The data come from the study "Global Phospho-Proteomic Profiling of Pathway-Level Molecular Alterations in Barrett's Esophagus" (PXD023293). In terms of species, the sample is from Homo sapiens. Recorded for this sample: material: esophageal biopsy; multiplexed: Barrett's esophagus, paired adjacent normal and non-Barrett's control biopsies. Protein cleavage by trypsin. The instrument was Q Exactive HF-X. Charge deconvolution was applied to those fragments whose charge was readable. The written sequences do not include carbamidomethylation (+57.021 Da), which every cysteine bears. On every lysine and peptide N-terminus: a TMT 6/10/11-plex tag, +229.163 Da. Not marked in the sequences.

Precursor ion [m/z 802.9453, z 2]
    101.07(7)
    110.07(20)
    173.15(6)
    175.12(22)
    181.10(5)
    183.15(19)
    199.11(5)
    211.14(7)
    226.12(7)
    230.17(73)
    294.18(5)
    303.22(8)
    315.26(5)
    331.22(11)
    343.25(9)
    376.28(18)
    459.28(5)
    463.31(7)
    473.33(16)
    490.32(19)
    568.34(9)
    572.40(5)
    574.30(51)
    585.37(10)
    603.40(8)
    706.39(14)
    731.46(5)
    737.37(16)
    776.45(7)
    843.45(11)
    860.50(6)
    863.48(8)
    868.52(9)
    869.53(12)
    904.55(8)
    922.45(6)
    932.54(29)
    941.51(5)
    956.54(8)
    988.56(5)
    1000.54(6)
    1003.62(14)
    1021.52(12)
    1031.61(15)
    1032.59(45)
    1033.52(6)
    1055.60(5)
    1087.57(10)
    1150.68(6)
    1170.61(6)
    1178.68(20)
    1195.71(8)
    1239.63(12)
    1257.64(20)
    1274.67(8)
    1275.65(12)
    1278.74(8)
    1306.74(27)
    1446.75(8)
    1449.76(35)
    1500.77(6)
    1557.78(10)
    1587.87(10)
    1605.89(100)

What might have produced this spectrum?
TQDYPSVPTLVR (99%)

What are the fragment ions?
230.17	intact tag
574.30	b(3)+
175.12	y(1)+
1257.64	y(11)-NH3+
737.37	b(4)+
331.22	b(1)+
585.37	y(5)+
568.34	y(5)-NH3+
868.52	y(8)+
303.22	a(1)+
1274.67	y(11)+
101.07	imm(Q)
459.28	b(2)+

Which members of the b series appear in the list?
b1, b2, b3 and b4.